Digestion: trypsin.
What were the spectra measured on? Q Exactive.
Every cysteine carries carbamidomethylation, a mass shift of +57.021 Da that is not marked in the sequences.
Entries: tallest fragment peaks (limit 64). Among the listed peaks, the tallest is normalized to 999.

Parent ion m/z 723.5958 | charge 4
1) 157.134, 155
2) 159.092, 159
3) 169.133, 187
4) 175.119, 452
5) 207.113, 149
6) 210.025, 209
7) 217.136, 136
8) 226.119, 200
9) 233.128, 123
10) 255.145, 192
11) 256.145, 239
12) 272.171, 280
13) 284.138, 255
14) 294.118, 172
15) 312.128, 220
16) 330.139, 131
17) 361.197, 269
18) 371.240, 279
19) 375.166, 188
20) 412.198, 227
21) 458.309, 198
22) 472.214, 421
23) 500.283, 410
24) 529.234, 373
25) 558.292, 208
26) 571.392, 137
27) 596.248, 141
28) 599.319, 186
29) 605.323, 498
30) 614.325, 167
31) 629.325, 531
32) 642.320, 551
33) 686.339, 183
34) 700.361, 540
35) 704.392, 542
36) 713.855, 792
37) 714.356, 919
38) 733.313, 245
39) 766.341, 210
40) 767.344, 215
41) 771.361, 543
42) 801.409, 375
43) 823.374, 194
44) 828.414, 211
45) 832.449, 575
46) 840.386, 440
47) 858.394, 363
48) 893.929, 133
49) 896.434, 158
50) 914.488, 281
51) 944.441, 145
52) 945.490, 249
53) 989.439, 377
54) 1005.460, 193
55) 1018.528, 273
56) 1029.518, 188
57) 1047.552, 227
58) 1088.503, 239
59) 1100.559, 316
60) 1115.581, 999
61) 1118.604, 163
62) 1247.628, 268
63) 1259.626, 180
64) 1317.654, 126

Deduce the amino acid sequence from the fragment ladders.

The 4+ precursor at m/z 723.5958 corresponds to a neutral mass of 2890.354 Da.

The y series is read from the C-terminus and starts from water plus a proton (19.018):
y1 175.119: +156.101 = R
y2 272.171: +97.052 = P
y3 371.240: +99.069 = V
y4 500.283: +129.043 = E
y5 629.325: +129.042 = E
y6 700.361: +71.036 = A
y7 801.409: +101.048 = T
y8 914.488: +113.079 = L/I
y9 1029.518: +115.030 = D
y10 1100.559: +71.041 = A
y11 1247.628: +147.069 = F
Subtract the last y ion from the whole peptide (MH+): 1643.73 = an unresolved gap

b ions in order from the N-terminus, measured from a proton (1.007):
b(n) 472.214: +471.207 = an unresolved gap
b(n) 529.234: +57.020 = G
b(n) 642.320: +113.086 = L/I
b(n) 771.361: +129.041 = E
b(n) 858.394: +87.033 = S
b(n) 1005.460: +147.066 = F

Joining the ladders at b 1005.460 and y 1247.628: 639.28 = an unresolved gap

Reading, N- to C-terminus: [gap 471.207]GLESF[gap 639.28]FADLTAEEVPR (unresolved stretches are given as masses). Read L as L or I.

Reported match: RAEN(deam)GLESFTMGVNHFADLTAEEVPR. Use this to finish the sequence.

RAEN(deam) weighs 471.208, for the gap of 471.207.
TMGVNH weighs 639.280, for the gap of 639.28.
Calculated mass 2890.356 Da; observed 2890.354 Da.

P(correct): 0.95
Explained peaks: 642.32 [b6+], 771.36 [b7+], 700.36 [y6+], 629.33 [y5+], 175.12 [y1+], 840.39 [b8-H2O+], 472.21 [b4+], 500.28 [y4+], 989.44 [b18++], 801.41 [y7+], 529.23 [b5+], 858.39 [b8+], 1100.56 [y10+], 914.49 [y8+], 272.17 [y2+], 371.24 [y3+], 1247.63 [y11+], 1088.50 [b10-H2O+], 1005.46 [b9+], 255.15 [y2-NH3+], 1029.52 [y9+], 614.33 [a6+]